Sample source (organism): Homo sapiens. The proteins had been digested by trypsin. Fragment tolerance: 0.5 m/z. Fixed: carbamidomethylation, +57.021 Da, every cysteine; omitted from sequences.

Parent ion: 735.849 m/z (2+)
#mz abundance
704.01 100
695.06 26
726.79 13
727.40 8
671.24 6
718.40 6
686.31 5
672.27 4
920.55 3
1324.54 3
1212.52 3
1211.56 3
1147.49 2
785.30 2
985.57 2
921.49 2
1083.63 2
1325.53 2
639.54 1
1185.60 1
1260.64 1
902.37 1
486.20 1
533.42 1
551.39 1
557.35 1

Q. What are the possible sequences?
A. [Acetyl]-SRAEAESM[Oxidation]YQIK
Reliability: highly likely

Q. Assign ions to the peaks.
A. p-H2O++ at 726.79 | y11++ at 671.24 | b6 at 686.31 | b8 at 920.55 | b11 at 1324.54 | b10 at 1211.56 | y6 at 785.30 | y8 at 985.57 | b8 isotope at 921.49 | b9 at 1083.63 | b11 isotope at 1325.53 | b8-H2O at 902.37 | y4 at 551.39 | b5 at 557.35